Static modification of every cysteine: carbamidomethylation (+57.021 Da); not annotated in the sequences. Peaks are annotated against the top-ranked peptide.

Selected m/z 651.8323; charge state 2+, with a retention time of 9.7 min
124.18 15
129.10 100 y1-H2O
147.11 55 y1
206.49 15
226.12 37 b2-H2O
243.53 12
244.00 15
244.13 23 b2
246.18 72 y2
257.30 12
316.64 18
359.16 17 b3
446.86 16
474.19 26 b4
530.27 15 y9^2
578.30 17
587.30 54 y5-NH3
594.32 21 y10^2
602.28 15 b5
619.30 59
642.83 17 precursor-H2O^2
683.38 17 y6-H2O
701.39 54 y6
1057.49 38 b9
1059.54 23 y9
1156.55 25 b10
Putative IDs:
1. DKDDKPKDDVK - 99%
Chemical formula: C54H91N15O22
Calculated monoisotopic mass: 1301.6463 Da
Precursor error: +2.9 ppm
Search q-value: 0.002
Species: Trichoplusia ni
Order not fixed by the main ion series: P6-D9

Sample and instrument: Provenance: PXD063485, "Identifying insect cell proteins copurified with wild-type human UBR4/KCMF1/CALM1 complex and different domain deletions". The biological material was derived from Trichoplusia ni. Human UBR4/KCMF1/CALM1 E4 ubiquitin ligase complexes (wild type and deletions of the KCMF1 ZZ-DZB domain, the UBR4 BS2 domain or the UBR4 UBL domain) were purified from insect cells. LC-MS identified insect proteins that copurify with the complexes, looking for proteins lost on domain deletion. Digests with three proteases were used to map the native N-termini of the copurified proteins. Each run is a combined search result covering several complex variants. Sample details: strain: High Five cells; material: purified recombinant human UBR4/KCMF1/CALM1 complex with copurified insect proteins; extract: HisTrap affinity and size-exclusion purification. Proteins were subjected to digestion with trypsin. These are HCD spectra acquired on Orbitrap Exploris 480.